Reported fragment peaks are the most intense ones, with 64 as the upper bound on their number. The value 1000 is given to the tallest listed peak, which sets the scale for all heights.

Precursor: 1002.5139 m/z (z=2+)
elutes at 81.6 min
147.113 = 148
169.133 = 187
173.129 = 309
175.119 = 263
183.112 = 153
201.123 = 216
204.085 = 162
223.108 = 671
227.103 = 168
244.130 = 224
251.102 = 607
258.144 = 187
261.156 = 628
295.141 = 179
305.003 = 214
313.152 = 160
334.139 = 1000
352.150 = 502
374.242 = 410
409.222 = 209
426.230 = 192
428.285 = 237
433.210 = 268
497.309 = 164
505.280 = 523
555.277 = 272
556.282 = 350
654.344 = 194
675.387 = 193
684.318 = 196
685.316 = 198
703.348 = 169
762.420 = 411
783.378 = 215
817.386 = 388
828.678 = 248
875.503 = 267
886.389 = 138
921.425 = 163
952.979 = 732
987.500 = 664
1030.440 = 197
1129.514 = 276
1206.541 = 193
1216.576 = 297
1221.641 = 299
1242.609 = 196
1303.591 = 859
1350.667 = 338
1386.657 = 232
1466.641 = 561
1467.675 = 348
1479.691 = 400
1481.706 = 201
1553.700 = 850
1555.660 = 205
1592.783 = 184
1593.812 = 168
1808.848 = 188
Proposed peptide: VPGGTLEESC(cam)VLSGIMLNK
Est. probability: 99%
Chemical formula: C85H146N22O29S2; Monoisotopic mass: 2003.0067 Da; Precursor mass error: +3.2 ppm; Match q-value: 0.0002; Observed mass: 2003.013 Da; Residues the ladder does not order: P2-T5, S9-C10
Peak identities: 147.11 [y1], 261.16 [y2], 374.24 [y3], 505.28 [y4], 675.39 [y6], 762.42 [y7], 875.50 [y8], 1221.64 [y11], 1350.67 [y12], 1479.69 [y13], 1592.78 [y14], 952.98 [y18++], 654.34 [b7], 783.38 [b8], 1030.44 [b10], 1129.51 [b11], 1242.61 [b12], 1386.66 [b14], 244.13 [y2-NH3], 1481.71 [b15-H2O], 169.13 [a2], 258.14 [internal LSG], 313.15 [internal PGGT], 555.28 [internal PGGTLE]

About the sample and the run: Digestion was done with trypsin. Measured on Q Exactive HF-X (HCD).